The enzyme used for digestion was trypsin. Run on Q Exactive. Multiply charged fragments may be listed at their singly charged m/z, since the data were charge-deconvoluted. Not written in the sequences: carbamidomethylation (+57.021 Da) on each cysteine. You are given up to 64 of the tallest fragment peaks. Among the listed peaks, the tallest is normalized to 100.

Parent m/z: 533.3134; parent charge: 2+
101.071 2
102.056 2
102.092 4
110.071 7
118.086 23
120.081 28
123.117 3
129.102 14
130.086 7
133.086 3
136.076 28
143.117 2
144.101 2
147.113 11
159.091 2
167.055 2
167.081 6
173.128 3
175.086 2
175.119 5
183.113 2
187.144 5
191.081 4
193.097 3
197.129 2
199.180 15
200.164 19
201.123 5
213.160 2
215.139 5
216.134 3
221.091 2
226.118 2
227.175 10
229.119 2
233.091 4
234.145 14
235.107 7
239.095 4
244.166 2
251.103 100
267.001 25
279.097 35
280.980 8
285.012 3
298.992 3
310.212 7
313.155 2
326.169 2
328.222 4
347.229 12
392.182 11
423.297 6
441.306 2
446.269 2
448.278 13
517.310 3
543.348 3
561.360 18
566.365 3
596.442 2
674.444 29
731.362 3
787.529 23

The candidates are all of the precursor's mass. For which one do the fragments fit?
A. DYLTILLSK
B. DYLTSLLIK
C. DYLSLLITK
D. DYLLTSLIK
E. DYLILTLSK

Candidate E. Matches among the b and y ions: 7 for A, 5 for B, 5 for C, 6 for D and 9 for E.

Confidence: 0.99
Matched peaks: y1-H2O (129.102) | y1-NH3 (130.086) | imm. Y (136.076) | y1 (147.113) | internal-LS-CO (173.128) | internal-LS-H2O (183.113) | internal-LT-CO (187.144) | internal-LT-H2O (197.129) | internal-LI-CO (199.180) | internal-LS (201.123) | internal-LT (215.139) | y2-H2O (216.134) | internal-LI (227.175) | y2 (234.145) | a2 (251.103) | b2 (279.097) | internal-ILT-H2O (310.212) | internal-ILT (328.222) | y3 (347.229) | b3 (392.182) | internal-LILT (441.306) | y4 (448.278) | y5-H2O (543.348) | y5 (561.360) | y6 (674.444) | y7 (787.529)